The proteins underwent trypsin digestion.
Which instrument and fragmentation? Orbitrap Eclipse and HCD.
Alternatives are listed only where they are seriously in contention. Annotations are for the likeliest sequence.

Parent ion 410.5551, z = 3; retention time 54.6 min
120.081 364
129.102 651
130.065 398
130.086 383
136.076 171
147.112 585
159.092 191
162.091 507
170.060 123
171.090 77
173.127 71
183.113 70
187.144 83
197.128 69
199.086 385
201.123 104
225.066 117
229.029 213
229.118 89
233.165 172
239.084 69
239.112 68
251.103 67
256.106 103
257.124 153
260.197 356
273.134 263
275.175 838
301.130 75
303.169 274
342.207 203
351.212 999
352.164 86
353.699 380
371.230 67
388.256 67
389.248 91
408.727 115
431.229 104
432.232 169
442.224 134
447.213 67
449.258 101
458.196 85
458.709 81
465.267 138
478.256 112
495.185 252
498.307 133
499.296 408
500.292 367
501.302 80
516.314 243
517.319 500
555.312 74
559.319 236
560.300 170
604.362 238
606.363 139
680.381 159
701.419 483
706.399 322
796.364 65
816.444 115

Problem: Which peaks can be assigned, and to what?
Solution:
147.11  y1 +K
260.20  y2 +I
604.36  y5 +SKE
701.42  y6 +P
351.21  y6++
816.44  y7 +D
408.73  y7++
465.27  y8++ +L
301.13  b2 +NW
129.10  y1-H2O
130.09  y1-NH3
371.23  y3-H2O
342.21  y6-H2O++
273.13  a2
555.31  PSKEI internal
159.09  imm. W

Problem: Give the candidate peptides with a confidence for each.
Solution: NWLDPSKEIK
Confidence: 0.99